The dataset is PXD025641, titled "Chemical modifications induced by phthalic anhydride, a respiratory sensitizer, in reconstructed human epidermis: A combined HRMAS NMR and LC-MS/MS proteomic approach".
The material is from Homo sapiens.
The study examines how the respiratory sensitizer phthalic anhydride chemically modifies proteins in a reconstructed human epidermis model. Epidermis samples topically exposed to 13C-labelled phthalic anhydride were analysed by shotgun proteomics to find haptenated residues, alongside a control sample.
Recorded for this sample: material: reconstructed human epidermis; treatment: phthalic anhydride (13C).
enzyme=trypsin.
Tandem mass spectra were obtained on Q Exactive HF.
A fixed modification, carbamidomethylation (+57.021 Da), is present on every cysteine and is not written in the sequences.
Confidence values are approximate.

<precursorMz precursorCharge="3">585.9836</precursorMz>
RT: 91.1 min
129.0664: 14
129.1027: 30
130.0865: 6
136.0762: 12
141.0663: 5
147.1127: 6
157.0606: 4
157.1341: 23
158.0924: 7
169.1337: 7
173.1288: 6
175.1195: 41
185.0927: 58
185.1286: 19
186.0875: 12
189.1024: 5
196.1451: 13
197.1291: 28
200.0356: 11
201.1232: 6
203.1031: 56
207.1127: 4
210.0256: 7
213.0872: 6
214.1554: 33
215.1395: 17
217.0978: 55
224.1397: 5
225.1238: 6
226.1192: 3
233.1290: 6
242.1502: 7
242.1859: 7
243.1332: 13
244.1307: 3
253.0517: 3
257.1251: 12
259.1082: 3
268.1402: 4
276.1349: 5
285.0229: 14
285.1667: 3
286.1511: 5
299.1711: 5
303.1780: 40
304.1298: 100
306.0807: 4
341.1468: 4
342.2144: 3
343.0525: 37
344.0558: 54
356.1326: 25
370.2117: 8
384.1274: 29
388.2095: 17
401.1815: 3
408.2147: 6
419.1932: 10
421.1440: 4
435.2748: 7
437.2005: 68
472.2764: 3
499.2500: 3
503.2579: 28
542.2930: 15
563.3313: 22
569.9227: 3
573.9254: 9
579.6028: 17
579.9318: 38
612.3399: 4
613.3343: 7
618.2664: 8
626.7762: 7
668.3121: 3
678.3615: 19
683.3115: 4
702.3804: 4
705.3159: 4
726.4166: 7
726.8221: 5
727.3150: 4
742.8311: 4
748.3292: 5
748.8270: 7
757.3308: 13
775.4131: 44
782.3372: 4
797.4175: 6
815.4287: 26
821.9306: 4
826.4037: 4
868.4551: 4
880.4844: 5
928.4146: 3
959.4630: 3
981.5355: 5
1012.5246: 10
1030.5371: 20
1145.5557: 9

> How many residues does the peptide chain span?
Length: 16 residues.

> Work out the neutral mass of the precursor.
The m/z less the proton mass (1.00728), all multiplied by 3, is 1754.929 Da.

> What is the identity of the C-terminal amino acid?
Residue: arginine (R).

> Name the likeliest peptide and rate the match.
IAGQLKDPGTPDQFLR
Probability: 99%
Runners-up: n/a

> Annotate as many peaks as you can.
157.13 = a2 | 158.09 = y1-NH3 | 175.12 = y1 | 185.13 = b2 | 214.16 = a3 | 224.14 = b3-H2O | 242.15 = b3 | 257.13 = internal AGQ | 299.17 = internal GQL | 341.15 = internal PDQ | 342.21 = a4 | 370.21 = b4 | 388.21 = y6 2+ | 435.27 = y3 | 563.33 = y4 | 678.36 = y5 | 726.42 = b7 | 775.41 = y6 | 821.93 = y15 2+ | 880.48 = b9 | 981.54 = b10 | 1012.52 = y9-H2O | 1030.54 = y9 | 1145.56 = y10

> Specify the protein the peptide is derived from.
Sulfotransferase 2B1 (SULT2B1, O00204), residues 162 to 177.

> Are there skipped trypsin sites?
1, after K6.